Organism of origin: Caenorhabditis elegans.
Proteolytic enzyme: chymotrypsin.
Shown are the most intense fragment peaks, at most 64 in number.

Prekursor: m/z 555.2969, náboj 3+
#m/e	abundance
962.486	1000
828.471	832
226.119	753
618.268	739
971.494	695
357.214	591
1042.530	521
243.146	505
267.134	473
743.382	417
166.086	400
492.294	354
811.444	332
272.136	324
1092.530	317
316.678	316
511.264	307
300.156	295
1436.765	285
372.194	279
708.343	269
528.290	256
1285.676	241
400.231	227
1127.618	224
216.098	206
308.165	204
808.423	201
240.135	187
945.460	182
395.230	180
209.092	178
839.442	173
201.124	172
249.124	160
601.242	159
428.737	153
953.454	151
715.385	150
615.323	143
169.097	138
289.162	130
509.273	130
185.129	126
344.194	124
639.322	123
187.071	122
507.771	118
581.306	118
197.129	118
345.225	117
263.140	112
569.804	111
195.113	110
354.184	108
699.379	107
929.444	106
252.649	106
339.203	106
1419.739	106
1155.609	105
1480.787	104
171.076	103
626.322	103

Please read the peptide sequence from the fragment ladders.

A neutral mass of 1662.869 Da follows from the precursor at m/z 555.2969 with charge 3+.

y series, read from the C-terminus, starting from water plus a proton (19.018):
y1 166.086: +147.068 = F
y2 267.134: +101.048 = T
y3 395.230: +128.096 = K
y4 509.273: +114.043 = N
y? 808.423: +299.150 = a gap consistent with L/I + W
Last y ion to whole peptide (MH+): 855.45 = a gap of unknown composition

Reading the b ions from the N-terminus, with a proton (1.007) as the start:
b2 272.136: +271.129 = a gap consistent with D + R
b3 400.231: +128.095 = K
b4 528.290: +128.059 = Q
b5 615.323: +87.033 = S
b6 743.382: +128.059 = Q
b8 971.494: +228.112 = a gap consistent with D + L/I, or E + V, or M + P
b9 1042.530: +71.036 = A
b10 1155.609: +113.079 = L/I

b 743.382 plus y 808.423 differs from the neutral mass plus two protons by 113.08 = L/I
b 971.494 plus y 808.423 differs from the neutral mass plus two protons by 115.03 = D

The steps fix [gap 271.129]KQSQLDALNKTF, where a mass stands for residues that they leave open. Any L could be I.

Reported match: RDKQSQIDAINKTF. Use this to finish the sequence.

RD weighs 271.128, for the gap of 271.129.
Total: 1662.869 Da calculated, 1662.869 Da from the precursor.

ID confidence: 0.99
Identified fragments:
971.49: b8
1042.53: b9
267.13: y2
743.38: b6
166.09: y1
272.14: b2
511.26: b4-NH3
300.16: internal IDA
372.19: b6^2+
528.29: b4
400.23: b3
1127.62: a10
308.17: b5^2+
808.42: y7
395.23: y3
839.44: b7-NH3
249.12: y2-H2O
428.74: b7^2+
715.39: a6
615.32: b5
509.27: y4
344.19: internal KQS
699.38: b12^2+
1155.61: b10
1480.79: b13-H2O
626.32: b11-H2O^2+